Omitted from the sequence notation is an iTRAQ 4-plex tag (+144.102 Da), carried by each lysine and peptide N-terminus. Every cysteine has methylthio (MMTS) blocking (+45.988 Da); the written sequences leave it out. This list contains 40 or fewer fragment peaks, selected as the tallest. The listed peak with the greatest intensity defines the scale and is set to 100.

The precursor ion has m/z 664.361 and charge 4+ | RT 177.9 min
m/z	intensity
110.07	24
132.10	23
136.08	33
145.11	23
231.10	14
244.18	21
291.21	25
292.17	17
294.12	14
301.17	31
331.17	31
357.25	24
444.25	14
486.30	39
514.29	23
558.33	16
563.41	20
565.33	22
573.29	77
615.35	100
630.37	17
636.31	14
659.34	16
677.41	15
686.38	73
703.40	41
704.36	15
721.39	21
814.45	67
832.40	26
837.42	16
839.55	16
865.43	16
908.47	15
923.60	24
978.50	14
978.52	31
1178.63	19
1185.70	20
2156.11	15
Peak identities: 132.10: y1 +L, 244.18: b1 +V, 486.30: b3 +LE, 615.35: b4 +E, 686.38: b5 +A, 814.45: b6 +Q, 110.07: imm H, 136.08: imm Y
Likeliest peptide: VLEEAQYATGGVHIHYLEALLAL [very likely, 90%]
Mods: only the fixed ones
Chemical formula: C120[13C]3H192N29[15N]O35
Calculated mass: 2653.4237 Da
Backbone bonds with an ion: 6 of 22
Order not fixed by the main ion series: L2-E3, Y7-A22

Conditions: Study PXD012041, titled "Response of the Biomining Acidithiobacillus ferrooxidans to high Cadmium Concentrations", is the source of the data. Sample from Acidithiobacillus ferrooxidans ATCC 53993. Experimental condition: strain: ATCC 53993; material: cells; itraq mix: control (114), adapted to 100 mM CdSO4 (115), 60 min shock in 75 mM CdSO4 (116). Cleavage enzyme: trypsin. Spectrometer: TripleTOF 5600.